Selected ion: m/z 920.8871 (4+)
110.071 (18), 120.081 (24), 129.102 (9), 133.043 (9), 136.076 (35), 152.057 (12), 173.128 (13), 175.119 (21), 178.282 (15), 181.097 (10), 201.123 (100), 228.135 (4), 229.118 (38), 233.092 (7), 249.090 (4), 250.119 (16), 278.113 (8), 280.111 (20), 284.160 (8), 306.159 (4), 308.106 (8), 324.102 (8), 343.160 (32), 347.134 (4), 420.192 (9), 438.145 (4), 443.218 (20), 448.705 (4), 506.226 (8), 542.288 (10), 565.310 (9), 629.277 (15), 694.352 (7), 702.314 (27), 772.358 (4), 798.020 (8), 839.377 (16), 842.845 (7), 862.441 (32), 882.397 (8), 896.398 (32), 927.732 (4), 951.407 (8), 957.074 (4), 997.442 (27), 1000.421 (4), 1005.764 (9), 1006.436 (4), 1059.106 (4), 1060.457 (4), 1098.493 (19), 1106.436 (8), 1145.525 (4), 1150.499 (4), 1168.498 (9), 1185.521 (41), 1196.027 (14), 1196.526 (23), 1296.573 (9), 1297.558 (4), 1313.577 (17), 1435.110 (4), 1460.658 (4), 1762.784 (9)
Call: DLNYC(cam)FSGMSDHRYGDGGSTFQSTTGHC(cam)VHMR
Reliability: confident
Other possibilities: -
Molecular formula: C152H222N48O52S4
Matched intensity: 75%
Cleavages seen: 19 of 31
Protein: Heterogeneous nuclear ribonucleoprotein H (Hnrnph1, O35737)
Measured neutral mass: 3679.519 Da
Order not shown by the fragments: D1-L2, F6-S7, G8-D11, H12-D16, G17-T20
Labelled peaks:
175.119,y1
306.159,y2
443.218,y3
542.288,y4
702.314,y5
839.377,y6
420.192,y6²⁺
896.398,y7
448.705,y7²⁺
997.442,y8
1098.493,y9
1185.521,y10
1313.577,y11
1460.658,y12
1762.784,y16
1196.027,y21²⁺
927.732,y25³⁺
1005.764,y27³⁺
1059.106,y28³⁺
229.118,b2
343.160,b3
506.226,b4
1168.498,y10-NH3
1296.573,y11-NH3
772.358,y13-H2O²⁺
201.123,a2
228.135,int LN
250.119,int NY-CO
278.113,int NY
280.111,int C(cam)F-CO
308.106,int C(cam)F
324.102,int YC(cam)
438.145,int NYC(cam)
110.071,immonium H
120.081,immonium F
133.043,immonium C(cam)
136.076,immonium Y
1196.526,y21²⁺+i

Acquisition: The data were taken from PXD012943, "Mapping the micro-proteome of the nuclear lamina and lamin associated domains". Origin (species): Mus musculus. Nuclei isolated, lysed in urea, trypsin digested, biotinylated peptides enriched with anti-biotin antibody (BioSITe), C18 desalted; nanoLC-MS/MS on Orbitrap Fusion Lumos, 95 min gradient, HCD. The protease here was trypsin. Method used for fragmentation: HCD.